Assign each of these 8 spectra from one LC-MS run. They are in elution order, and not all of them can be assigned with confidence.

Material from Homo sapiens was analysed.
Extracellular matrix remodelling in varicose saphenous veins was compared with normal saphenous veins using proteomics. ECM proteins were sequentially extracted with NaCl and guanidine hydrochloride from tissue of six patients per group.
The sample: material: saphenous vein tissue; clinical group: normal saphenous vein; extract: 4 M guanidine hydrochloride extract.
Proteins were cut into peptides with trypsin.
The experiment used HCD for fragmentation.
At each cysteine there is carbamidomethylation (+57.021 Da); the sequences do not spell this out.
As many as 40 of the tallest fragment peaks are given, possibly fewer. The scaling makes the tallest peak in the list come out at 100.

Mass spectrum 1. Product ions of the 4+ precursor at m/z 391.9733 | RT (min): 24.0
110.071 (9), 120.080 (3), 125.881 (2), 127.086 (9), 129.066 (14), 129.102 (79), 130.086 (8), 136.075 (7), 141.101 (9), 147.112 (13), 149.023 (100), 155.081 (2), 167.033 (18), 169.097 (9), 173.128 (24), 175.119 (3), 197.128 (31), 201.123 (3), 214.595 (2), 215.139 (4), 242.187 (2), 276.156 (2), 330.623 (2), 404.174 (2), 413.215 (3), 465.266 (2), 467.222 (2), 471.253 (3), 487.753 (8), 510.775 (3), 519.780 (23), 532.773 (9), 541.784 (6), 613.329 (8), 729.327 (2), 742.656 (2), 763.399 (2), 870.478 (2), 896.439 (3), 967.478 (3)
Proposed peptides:
1. [Carbamyl]-EIIKPAEKSLHEK, probability 0.99
Modifications: carbamylation on the N-terminus
Explained intensity: 35%
Source protein: Periostin (POSTN, Q15063)
Order not fixed by the main ion series: E1-K4, E7-K8, S9-L10
Peak annotations: imm H 110.071, y1-H2O+ 129.102, y1-NH3+ 130.086, y1+ 147.112, y2+ 276.156, y3+ 413.215, y8++ 471.253, y9-H2O++ 510.775, y9++ 519.780, y5+ 613.329, y7+ 870.478

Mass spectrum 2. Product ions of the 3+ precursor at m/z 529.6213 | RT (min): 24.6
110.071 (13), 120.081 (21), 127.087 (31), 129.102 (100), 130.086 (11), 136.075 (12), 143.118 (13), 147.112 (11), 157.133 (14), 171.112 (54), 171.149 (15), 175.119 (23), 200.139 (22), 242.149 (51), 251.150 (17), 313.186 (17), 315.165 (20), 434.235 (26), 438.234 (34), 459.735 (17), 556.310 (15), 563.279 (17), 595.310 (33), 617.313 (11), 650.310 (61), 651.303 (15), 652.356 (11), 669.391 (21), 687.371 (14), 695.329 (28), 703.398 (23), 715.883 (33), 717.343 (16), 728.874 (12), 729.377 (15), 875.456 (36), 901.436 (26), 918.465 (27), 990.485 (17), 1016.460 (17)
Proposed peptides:
1. [Carbamyl]-LGAIAKDPKSETGTR, probability 0.99
Modifications: carbamylation on the N-terminus
Explained intensity: 52%
Source protein: Collagen alpha-2(VI) chain (COL6A2, P12110)
Order not fixed by the main ion series: A3-I4, A5-K6, P8-K9, T12-T14
Peak annotations: a1+ 129.102, y1+ 175.119, internal AK 200.139, internal GAI 242.149, internal PKS 313.186, internal AKD 315.165, y4+ 434.235, y8++ 438.234, y5+ 563.279, y11++ 595.310, y6+ 650.310, y13++ 687.371, y14++ 715.883, y8+ 875.456, y9+ 990.485

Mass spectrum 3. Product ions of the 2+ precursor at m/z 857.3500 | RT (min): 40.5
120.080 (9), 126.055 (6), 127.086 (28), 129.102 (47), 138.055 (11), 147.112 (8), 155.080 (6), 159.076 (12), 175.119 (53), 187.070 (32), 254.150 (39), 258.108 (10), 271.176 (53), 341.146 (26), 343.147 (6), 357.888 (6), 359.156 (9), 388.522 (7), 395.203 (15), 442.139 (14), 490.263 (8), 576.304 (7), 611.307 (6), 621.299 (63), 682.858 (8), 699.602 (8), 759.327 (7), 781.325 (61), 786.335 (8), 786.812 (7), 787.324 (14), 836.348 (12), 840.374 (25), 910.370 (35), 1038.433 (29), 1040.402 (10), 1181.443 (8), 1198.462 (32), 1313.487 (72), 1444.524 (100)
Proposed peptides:
1. [Acetyl]-VKMDCQECPEGYR, probability 0.90
Modifications: acetylation on the N-terminus
Explained intensity: 59%
Source protein: Filamin-A (FLNA, P21333)
Order not fixed by the main ion series: P9-E10, G11-Y12
Peak annotations: internal EG-CO 159.076, y1+ 175.119, internal EG 187.070, internal QE 258.108, y3+ 395.203, y5+ 621.299, y6+ 781.325, b6-H2O+ 786.335, y12++ 786.812, y7+ 910.370, y8+ 1038.433, y9-NH3+ 1181.443, y9+ 1198.462, y10+ 1313.487, y11+ 1444.524

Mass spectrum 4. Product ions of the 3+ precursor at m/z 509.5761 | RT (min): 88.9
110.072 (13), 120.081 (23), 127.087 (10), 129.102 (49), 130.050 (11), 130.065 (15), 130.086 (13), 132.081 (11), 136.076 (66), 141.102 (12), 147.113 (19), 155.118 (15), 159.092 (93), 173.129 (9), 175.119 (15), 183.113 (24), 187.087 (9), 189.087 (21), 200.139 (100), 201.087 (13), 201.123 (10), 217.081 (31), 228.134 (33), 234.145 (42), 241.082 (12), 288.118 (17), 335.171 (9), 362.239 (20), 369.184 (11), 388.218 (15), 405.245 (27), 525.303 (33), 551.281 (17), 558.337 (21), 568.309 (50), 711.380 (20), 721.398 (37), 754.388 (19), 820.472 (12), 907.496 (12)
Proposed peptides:
1. [Carbamyl]-N[Deamidated]LQSAEEWYKSK, probability 0.55
2. [Carbamyl]-NLQ[Deamidated]SAEEWYKSK, probability 0.35
3. other, probability 0.10
Source protein: Alpha-internexin (INA, Q16352)
Peak annotations (best match): y1-H2O+ 129.102, y1-NH3+ 130.086, imm Y 136.076, y1+ 147.113, imm W 159.092, y2+ 234.145, internal SAE 288.118, y3+ 362.239, y4+ 525.303, y5+ 711.380

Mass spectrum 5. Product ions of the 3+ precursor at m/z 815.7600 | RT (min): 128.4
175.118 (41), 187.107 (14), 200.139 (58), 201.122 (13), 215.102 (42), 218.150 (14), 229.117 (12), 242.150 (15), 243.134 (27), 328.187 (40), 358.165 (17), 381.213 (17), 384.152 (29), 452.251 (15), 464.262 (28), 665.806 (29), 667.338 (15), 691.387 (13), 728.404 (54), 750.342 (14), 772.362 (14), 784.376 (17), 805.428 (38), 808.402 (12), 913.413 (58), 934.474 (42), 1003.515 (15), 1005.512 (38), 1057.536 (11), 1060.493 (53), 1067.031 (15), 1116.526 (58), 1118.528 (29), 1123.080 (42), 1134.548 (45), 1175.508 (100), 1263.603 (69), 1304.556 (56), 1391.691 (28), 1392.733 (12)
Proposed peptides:
1. AKLQ[Deamidated]EEIQLKEEAENNLAAFR, probability 0.45
2. AKLQEEIQ[Deamidated]LKEEAENNLAAFR, probability 0.40
3. AKLQEEIQLKEEAENNLAAFR as its M+1 isotope, probability 0.15
Source protein: Desmin (DES, P17661)
Peak annotations (best match): y1+ 175.118, b2+ 200.139, y4+ 464.262, y6+ 691.387, y7+ 805.428, y14-NH3++ 808.402, y8+ 934.474, y9+ 1005.512, y18++ 1067.031, y10+ 1134.548, y11+ 1263.603, y12+ 1391.691

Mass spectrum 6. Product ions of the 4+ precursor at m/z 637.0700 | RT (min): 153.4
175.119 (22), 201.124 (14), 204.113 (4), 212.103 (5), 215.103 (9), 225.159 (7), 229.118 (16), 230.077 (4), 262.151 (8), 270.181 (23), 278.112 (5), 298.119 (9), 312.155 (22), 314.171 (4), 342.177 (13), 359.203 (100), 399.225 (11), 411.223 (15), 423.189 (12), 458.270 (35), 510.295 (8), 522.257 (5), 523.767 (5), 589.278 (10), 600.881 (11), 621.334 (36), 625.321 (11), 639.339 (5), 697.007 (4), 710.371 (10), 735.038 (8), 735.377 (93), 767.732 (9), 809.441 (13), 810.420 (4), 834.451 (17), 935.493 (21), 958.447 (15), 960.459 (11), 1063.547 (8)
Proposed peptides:
1. GLVEPVDVVDNADGTQTVNYVPSR as its M+1 isotope, probability 0.85
2. other, probability 0.15
Modifications: none
Explained intensity: 82%
Source protein: Filamin-A (FLNA, P21333)
Order not fixed by the main ion series: G1-V3, P5-D7, V9-T15
Peak annotations: y1+ 175.119, internal TV 201.124, internal VD 215.103, internal VE 229.118, internal DN 230.077, y2+ 262.151, b3+ 270.181, internal NY 278.112, internal PVD 312.155, internal VDV 314.171, y3-NH3+ 342.177, y3+ 359.203, b4+ 399.225, internal PVDV 411.223, y4+ 458.270, internal PVDVV 510.295, y9-NH3++ 523.767, y5+ 621.334, internal PVDVVD 625.321, b7+ 710.371, y6+ 735.377, b8+ 809.441, y7+ 834.451, y8+ 935.493, y9+ 1063.547

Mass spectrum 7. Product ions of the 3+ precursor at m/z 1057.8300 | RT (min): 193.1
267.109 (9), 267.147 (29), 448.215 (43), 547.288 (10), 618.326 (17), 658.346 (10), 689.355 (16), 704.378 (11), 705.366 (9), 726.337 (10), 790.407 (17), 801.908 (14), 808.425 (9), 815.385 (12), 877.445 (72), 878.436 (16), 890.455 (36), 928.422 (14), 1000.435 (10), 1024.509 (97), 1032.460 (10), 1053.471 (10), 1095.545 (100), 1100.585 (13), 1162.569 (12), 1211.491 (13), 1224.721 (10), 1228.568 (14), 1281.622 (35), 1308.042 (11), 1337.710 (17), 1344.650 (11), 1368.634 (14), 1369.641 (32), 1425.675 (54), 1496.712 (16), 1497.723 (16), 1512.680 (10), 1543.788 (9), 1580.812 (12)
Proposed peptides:
1. WPNLIHEPLDQGNCAGSWAFSTAAVASDR as its M+1 isotope, probability 0.85
2. other, probability 0.15
Modifications: only the fixed ones
Explained intensity: 64%
Source protein: Tubulointerstitial nephritis antigen-like (TINAGL1, Q9GZM7)
Order not fixed by the main ion series: W1-E7, P8-L9, D10-C14, G16-S17, A26-R29
Peak annotations: internal HE 267.109, y4+ 448.215, y5+ 547.288, y6+ 618.326, y7+ 689.355, internal PNLIHE 704.378, y8+ 790.407, y9+ 877.445, b7+ 890.455, y10+ 1024.509, y11+ 1095.545, b9+ 1100.585, y12+ 1281.622, y14+ 1425.675, y15+ 1496.712, b13-NH3+ 1497.723

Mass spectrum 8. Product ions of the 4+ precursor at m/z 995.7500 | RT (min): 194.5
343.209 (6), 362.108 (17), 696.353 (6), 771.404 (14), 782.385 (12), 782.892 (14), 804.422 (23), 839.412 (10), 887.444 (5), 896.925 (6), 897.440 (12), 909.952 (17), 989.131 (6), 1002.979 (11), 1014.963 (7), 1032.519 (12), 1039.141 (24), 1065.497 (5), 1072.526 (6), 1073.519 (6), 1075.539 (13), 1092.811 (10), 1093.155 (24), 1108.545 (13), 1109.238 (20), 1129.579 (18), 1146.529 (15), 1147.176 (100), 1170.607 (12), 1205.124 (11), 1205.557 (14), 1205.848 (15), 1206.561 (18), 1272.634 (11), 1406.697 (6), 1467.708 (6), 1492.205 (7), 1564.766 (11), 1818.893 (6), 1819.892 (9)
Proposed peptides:
1. GGVEEALVENSVETRPPPWLPASPGHSLWDSNNIPAR as its M+1 isotope, probability 0.85
2. other, probability 0.15
Modifications: none
Explained intensity: 30%
Source protein: Latent-transforming growth factor beta-binding protein 2 (LTBP2, Q14767)
Order not fixed by the main ion series: G1-L7, N10-R15, P16-L20, A22-S23, P24-H26, S27-L28, W29-D30, S31-I34, P35-R37
Peak annotations: y3+ 343.209, y12-H2O++ 696.353, y7+ 771.404, y14++ 782.385, y14++ isotope 782.892, y17++ 909.952, y28+++ 1032.519, y9+ 1072.526, y29+++ 1075.539, y30+++ 1108.545, b21++ 1129.579, y22++ 1205.124, y11+ 1272.634, y17+ 1818.893, y17+ isotope 1819.892